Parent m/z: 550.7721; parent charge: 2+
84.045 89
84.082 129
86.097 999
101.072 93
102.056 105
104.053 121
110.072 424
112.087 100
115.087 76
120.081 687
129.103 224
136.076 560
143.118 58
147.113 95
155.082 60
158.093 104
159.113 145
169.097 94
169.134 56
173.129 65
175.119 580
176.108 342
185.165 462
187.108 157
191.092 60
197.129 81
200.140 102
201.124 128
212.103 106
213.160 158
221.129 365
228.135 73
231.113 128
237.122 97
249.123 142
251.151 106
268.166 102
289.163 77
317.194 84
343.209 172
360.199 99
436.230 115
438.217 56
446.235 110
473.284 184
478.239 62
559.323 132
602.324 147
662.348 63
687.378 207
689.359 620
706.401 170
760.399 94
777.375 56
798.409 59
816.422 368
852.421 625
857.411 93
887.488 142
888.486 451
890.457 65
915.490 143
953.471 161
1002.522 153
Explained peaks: imm E-H2O (84.045); imm L/I (86.097); imm E (102.056); imm R-NH3 (112.087); imm F (120.081); imm Y (136.076); y1-NH3 (158.093); y1 (175.119); a2 (221.129); b2-H2O (231.113); b2 (249.123); y2 (289.163); y3 (360.199); y4 (473.284); y5 (602.324); y6 (689.359); y7 (852.421); y8 (953.471)
Proposed sequence: FTYSELANR
Confidence: very high, 99%
PTMs: none; Calculated monoisotopic mass: 1099.5298 Da; Bonds covered: 8 of 8; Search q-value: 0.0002; Taxon: Streptomyces rimosus; Residues whose order the peaks leave open: none

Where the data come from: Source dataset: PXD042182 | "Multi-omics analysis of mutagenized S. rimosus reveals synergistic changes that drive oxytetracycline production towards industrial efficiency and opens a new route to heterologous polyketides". The sample material stems from Streptomyces rimosus subsp. rimosus. Sample details: material: cells. Cleaved with trypsin. Acquisition instrument: Q Exactive HF. The peak lists were processed by MaxQuant, which moves fragments of known charge to their 1+ m/z.